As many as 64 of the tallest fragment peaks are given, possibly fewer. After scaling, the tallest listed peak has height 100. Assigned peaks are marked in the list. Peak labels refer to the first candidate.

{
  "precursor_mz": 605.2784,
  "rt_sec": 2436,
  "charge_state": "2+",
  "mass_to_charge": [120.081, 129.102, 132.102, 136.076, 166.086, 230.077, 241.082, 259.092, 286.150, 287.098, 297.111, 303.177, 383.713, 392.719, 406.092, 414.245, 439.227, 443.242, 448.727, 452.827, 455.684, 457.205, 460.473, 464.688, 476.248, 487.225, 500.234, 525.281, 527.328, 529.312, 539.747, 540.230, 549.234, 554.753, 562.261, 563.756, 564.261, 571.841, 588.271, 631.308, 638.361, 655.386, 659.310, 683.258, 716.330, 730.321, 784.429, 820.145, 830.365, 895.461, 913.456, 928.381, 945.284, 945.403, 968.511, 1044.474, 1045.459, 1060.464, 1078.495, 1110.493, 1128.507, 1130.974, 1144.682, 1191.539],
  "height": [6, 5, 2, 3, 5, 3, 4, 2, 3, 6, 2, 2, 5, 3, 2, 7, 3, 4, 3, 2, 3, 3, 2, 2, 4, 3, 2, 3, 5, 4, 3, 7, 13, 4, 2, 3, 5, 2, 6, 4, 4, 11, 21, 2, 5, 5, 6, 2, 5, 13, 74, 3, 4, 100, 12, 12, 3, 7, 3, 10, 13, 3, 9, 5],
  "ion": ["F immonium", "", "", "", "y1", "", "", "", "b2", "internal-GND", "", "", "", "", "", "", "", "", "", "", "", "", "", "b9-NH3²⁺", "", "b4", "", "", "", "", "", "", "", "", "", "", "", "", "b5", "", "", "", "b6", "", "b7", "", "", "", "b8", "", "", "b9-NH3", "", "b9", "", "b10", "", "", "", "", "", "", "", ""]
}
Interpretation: RESNTAGNDVF (prob. 99%)
Theoretical neutral mass: 1208.5422 Da; Error: +0.1 ppm; Matched intensity: 37%; Cleavages seen: 8 of 10; Organism: Homo sapiens; Precursor neutral mass: 1208.542 Da; Order taken from the database: R1-E2, S3-N4

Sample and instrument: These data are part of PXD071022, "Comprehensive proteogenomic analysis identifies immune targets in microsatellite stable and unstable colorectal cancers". The sample analysed here came from Homo sapiens. Sample conditions: material: primary tumor tissue (colon); clinical group: colorectal adenocarcinoma; extract: HLA class I peptides (W6/32 immunoprecipitation). The samples were not digested with a protease. Data were collected on Orbitrap Ascend.